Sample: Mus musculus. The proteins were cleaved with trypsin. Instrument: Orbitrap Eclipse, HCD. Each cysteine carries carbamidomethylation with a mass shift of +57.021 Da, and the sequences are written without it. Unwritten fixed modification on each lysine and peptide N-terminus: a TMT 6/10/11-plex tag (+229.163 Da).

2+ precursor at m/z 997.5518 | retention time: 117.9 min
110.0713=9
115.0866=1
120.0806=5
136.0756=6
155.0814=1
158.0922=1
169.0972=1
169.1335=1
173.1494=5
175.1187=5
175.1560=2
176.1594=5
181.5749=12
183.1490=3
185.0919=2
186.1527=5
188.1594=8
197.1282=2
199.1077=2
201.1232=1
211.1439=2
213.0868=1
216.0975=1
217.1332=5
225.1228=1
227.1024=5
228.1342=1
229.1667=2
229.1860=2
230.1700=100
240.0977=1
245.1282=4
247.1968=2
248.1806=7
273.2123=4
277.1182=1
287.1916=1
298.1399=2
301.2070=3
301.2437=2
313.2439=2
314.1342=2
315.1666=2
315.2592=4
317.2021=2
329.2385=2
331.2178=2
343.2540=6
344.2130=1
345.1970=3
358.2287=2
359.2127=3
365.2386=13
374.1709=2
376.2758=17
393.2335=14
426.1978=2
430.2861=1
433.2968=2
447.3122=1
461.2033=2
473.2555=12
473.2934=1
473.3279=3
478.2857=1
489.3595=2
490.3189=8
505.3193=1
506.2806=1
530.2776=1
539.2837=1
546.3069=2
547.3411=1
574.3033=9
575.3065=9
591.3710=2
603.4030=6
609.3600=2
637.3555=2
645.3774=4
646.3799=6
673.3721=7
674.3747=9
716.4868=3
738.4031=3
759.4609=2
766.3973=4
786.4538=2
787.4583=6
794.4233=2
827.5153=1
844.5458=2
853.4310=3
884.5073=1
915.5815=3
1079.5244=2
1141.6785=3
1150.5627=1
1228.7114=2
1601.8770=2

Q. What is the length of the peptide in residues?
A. 13 residues long.

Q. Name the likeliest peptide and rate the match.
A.
1. YPFESPEAQLLNK - 99%

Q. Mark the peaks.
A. imm. F at 120.08; imm. Y at 136.08; cleaved tag at 230.17; int(PEA) at 298.14; int(ESP) at 314.13; a1 at 365.24; int(PFE) at 374.17; y1 at 376.28; b1 at 393.23; int(PEAQ) at 426.20; int(PFES) at 461.20; y2-NH3 at 473.29; y2 at 490.32; int(PEAQL) at 539.28; y3 at 603.40; a3 at 609.36; b3 at 637.36; y4 at 716.49; a4 at 738.40; b4 at 766.40; y5-NH3 at 827.52; y5 at 844.55; b5 at 853.43; y6 at 915.58; b7 at 1079.52; y8 at 1141.68; b8 at 1150.56; y9 at 1228.71; y12 at 1601.88

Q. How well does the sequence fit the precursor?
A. Computed m/z 997.5536, giving -1.8 ppm error.

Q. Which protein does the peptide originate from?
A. Ribonucleoside-diphosphate reductase large subunit (Rrm1, P07742), residues 517 to 529.

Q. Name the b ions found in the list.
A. b1, b3, b4, b5, b7 and b8.

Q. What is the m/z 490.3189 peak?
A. mz=490.3189; ion=y2; description=the last 2 residues (NK), charge 1+